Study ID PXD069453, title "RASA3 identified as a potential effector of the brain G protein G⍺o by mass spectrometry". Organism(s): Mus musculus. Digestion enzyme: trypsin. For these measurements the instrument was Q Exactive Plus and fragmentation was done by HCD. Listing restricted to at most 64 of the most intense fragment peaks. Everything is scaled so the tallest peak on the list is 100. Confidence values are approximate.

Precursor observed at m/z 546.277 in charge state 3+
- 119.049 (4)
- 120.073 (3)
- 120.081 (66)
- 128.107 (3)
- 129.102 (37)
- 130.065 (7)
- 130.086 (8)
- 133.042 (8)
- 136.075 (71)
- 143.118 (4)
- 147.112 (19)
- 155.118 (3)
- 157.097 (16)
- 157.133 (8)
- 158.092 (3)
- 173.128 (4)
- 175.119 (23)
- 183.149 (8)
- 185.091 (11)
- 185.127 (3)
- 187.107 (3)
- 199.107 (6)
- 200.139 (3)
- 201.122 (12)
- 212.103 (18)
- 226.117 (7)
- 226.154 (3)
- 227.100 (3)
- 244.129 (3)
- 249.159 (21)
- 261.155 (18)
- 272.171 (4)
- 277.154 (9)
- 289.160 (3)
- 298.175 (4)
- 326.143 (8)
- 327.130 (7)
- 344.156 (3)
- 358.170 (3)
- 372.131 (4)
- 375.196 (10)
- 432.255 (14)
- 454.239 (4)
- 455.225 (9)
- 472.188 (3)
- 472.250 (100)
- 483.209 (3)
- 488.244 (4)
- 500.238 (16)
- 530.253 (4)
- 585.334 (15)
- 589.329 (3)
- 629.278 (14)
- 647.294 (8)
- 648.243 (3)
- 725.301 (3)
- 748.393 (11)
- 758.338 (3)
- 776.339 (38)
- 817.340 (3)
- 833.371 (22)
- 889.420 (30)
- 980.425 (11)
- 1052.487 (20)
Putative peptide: KPNC(cam)FELYIPNNK [firm, 99%]
PTMs: carbamidomethylation on C4
Formula: C74H113N19O21S
Explained intensity: 70%
Bonds covered: 9 of 12
Protein: Cytohesin-2 (Cyth2, P63034)
Species: Mus musculus
Precursor neutral mass: 1635.809 Da
Annotated peaks:
- 120.08: F immonium
- 129.10: y1-H2O
- 130.09: y1-NH3
- 133.04: C(cam) immonium
- 136.08: Y immonium
- 147.11: y1
- 212.10: internal PN
- 226.15: b2
- 244.13: y2-NH3
- 249.16: internal LY-CO
- 261.16: y2
- 277.15: internal LY
- 326.14: internal PNN
- 358.17: y3-NH3
- 372.13: internal PNC(cam)
- 375.20: y3
- 454.24: y4-H2O
- 455.23: y4-NH3
- 472.25: y4
- 585.33: y5
- 629.28: b5-H2O
- 647.29: b5
- 648.24: internal PNC(cam)FE
- 748.39: y6
- 776.34: b6
- 889.42: b7
- 1052.49: b8